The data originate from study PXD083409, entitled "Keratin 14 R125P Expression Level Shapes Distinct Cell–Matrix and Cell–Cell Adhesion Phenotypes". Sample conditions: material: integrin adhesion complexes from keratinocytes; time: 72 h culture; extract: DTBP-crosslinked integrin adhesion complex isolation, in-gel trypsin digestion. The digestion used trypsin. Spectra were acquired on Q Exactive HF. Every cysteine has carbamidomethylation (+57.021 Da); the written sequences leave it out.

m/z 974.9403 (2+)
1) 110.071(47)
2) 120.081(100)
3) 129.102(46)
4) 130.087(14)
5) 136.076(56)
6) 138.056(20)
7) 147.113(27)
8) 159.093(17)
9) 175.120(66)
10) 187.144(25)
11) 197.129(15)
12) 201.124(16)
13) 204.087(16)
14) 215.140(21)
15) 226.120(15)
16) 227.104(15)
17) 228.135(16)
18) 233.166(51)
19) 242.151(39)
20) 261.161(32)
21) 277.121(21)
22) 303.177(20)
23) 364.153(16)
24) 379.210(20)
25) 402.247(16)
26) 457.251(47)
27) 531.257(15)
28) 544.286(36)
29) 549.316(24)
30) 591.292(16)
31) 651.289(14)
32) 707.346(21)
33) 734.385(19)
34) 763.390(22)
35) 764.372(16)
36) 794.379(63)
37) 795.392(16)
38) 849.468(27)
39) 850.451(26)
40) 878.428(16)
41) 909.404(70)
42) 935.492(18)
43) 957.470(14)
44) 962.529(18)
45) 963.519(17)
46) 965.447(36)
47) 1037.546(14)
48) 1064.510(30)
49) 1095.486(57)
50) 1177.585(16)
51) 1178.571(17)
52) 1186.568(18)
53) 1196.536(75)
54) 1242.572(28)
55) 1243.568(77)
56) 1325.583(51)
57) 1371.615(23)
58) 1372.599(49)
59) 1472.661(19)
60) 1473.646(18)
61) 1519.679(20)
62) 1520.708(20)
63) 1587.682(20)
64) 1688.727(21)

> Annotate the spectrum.
ion	m/z
immonium F	120.081
immonium Y	136.076
immonium W	159.093
y_1	175.120
int PQ	226.120
a_2	233.166
b_2	261.161
int FE	277.121
int FTD	364.153
y_4	457.251
y_5	544.286
y_6	707.346
y_7	794.379
y_8	909.404
y_9	1095.486
y_10	1196.536
y_11	1325.583
y_12	1472.661
y_13	1587.682
y_14	1688.727

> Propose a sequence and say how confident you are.
LFTDFETWDSYSPQGR - secure, 99%

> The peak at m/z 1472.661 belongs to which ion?
m/z 1472.661 is assigned as y_12, that is, the last 12 residues (FETWDSYSPQGR), charge 1+.

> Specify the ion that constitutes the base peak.
At m/z 120.081: immonium F, corresponding to the immonium ion of phenylalanine.